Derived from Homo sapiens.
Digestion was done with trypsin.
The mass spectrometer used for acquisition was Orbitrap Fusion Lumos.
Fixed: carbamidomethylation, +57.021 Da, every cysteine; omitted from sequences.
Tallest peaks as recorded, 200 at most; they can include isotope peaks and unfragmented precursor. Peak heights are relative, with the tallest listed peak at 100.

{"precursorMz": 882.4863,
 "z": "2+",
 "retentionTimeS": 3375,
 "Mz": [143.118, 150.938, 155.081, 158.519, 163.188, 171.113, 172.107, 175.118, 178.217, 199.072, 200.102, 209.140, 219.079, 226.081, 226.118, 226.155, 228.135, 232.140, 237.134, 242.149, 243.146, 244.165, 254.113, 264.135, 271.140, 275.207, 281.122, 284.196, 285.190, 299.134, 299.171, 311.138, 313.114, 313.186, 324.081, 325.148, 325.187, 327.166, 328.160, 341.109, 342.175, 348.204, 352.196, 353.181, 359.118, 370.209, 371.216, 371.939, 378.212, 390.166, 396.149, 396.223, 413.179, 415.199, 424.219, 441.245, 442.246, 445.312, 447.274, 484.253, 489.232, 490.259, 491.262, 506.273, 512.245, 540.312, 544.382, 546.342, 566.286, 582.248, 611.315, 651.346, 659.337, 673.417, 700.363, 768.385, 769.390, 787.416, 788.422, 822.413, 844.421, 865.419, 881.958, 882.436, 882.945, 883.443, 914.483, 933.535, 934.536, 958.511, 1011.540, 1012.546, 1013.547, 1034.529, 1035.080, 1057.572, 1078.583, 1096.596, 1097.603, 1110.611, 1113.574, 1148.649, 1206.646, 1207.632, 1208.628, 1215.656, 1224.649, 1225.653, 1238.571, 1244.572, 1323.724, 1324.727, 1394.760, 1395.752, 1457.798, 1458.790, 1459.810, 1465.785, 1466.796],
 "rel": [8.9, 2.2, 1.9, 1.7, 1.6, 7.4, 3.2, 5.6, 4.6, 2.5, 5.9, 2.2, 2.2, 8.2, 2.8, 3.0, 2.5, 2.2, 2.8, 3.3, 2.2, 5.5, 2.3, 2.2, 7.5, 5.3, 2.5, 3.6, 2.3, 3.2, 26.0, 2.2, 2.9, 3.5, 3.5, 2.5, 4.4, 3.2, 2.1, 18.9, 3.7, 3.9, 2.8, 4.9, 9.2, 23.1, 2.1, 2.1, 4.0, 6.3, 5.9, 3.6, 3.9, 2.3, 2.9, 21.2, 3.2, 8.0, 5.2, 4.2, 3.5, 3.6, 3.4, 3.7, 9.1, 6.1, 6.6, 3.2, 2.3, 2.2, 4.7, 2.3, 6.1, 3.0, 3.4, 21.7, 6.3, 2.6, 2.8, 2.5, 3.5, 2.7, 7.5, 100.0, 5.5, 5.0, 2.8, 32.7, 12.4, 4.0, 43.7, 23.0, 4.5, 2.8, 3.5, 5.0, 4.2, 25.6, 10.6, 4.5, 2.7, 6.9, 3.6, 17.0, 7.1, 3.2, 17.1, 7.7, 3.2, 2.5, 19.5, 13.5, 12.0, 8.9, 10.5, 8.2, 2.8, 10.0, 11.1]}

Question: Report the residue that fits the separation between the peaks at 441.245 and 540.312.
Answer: A gap of 99.067 fits valine (V), residue mass 99.068.

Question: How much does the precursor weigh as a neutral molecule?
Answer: 1762.958 Da [(m/z − 1.00728) × 2].

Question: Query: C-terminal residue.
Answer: Lysine (K)

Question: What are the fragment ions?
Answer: 275.207 -> y2+ +KK, 445.312 -> y4+ +GI, 544.382 -> y5+ +V, 673.417 -> y6+ +E, 933.535 -> y8+ +PY, 1096.596 -> y9+ +Y, 1224.649 -> y10+ +Q, 1323.724 -> y11+ +V, 1394.760 -> y12+ +A, 1465.785 -> y13+ +A, 171.113 -> b2+ +AV, 299.171 -> b3+ +Q, 370.209 -> b4+ +A, 441.245 -> b5+ +A, 540.312 -> b6+ +V, 1078.583 -> y9-H2O+, 1206.646 -> y10-H2O+, 1207.632 -> y10-NH3+, 788.422 -> y14-H2O++, 352.196 -> b4-H2O+, 353.181 -> b4-NH3+, 424.219 -> b5-NH3+, 651.346 -> b7-NH3+, 143.118 -> a2+, 172.107 -> int. QA-CO, 200.102 -> int. QA, 228.135 -> int. VQ, 242.149 -> int. AAV, 271.140 -> int. QAA, 390.166 -> int. PYE, 489.232 -> int. PYEV, 659.337 -> int. PYEVGI, 442.246 -> b5+ isotope, 934.536 -> y8+ isotope, 1097.603 -> y9+ isotope, 1208.628 -> y10-NH3+ isotope, 1225.653 -> y10+ isotope, 1324.727 -> y11+ isotope, 1395.752 -> y12+ isotope, 1466.796 -> y13+ isotope

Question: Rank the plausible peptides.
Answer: AVQAAVQYPYEVGIKK
Probability correct: 99%
Probable second peptide in the scan: ENDMSPSNNVVPIHVPPTTENKPK, 3+, precursor 882.10. Ions: 244.165 -> y2+, 359.118 -> b3+, 1011.540 -> y9+, 1110.611 -> y10+, 1457.798 -> y13+